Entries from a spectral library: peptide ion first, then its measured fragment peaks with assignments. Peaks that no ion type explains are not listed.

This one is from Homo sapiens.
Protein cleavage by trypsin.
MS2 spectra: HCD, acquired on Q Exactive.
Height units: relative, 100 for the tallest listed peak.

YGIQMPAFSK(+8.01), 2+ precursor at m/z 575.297
136.076=100.0 [Y immonium]
557.319=87.5 [y5]
688.359=49.1 [y6]
169.097=46.8 [PA internal]
120.081=40.8 [F immonium]
141.103=36.9 [PA-CO internal]
221.092=33.4 [b2]
799.393=29.8 [y7-NH3]
242.157=23.5 [y2]
207.113=23.4 [FS-CO internal]
816.419=22.8 [y7]
389.229=22.3 [y3]
986.523=22.3 [y9]
316.166=13.5 [b3-H2O]
143.118=12.7 [GI-CO internal]
299.172=12.6 [GIQ internal]
101.071=12.5 [Q immonium]
235.109=11.7 [FS internal]
155.127=11.0 [y1]
798.405=10.4 [y7-H2O]
334.177=9.2 [b3]
193.097=8.9 [a2]
137.117=8.5 [y1-H2O]
403.200=7.9 [PAFS internal]
171.114=7.2 [GI internal]
399.708=6.6 [y7-H2O++]
929.504=6.3 [y8]
279.162=6.2 [y5++]
462.237=5.9 [b4]
460.270=5.7 [y4]
670.346=5.5 [y6-H2O]
300.137=5.0 [MPA internal]
539.308=4.6 [y5-H2O]
260.108=3.9 [QM internal]
224.149=3.4 [y2-H2O]
969.490=3.0 [y9-NH3]
232.112=2.9 [QM-CO internal]
447.206=2.8 [MPAF internal]
104.054=2.8 [M immonium]
P(correct): 99%